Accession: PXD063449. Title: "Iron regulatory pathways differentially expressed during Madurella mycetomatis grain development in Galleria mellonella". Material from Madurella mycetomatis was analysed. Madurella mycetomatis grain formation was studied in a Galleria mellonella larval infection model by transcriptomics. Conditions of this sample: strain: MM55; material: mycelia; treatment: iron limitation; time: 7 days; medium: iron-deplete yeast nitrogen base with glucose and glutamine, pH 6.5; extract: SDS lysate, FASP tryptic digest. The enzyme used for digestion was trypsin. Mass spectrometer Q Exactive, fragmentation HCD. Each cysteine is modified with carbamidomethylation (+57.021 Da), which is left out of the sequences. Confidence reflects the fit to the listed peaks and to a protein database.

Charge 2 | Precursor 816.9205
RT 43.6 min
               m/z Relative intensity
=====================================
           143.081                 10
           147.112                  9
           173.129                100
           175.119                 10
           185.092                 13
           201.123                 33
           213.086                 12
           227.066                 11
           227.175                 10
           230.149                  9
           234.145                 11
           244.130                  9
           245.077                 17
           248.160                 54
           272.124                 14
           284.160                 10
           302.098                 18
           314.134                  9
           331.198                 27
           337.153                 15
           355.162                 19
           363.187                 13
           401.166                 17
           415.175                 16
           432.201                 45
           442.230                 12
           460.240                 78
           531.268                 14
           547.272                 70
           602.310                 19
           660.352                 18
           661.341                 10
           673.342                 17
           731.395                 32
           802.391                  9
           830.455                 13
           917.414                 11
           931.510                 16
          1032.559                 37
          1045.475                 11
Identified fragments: {"147.112": "y1", "248.160": "y2", "363.187": "y3", "460.240": "y4", "547.272": "y5", "660.352": "y6", "731.395": "y7", "830.455": "y8", "931.510": "y9", "1032.559": "y10", "201.123": "b2", "230.149": "y2-H2O", "442.230": "y4-H2O", "173.129": "a2", "185.092": "int SP", "213.086": "int PD", "227.066": "int ED-H2O", "245.077": "int ED", "272.124": "int DGV", "302.098": "int EDG", "314.134": "int PDT", "401.166": "int EDGV"}
Call: SIEDGVTTVAISPDTK - confident
PTMs: none | Elemental formula: C69H117N17O28 | Monoisotopic mass: 1631.8254 Da | Bonds covered: 11 of 15 | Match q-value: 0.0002 | Taxon: Madurella mycetomatis | Peptide ends: one end was not made by the enzyme | Order taken from the database: S1-I2, E3-V6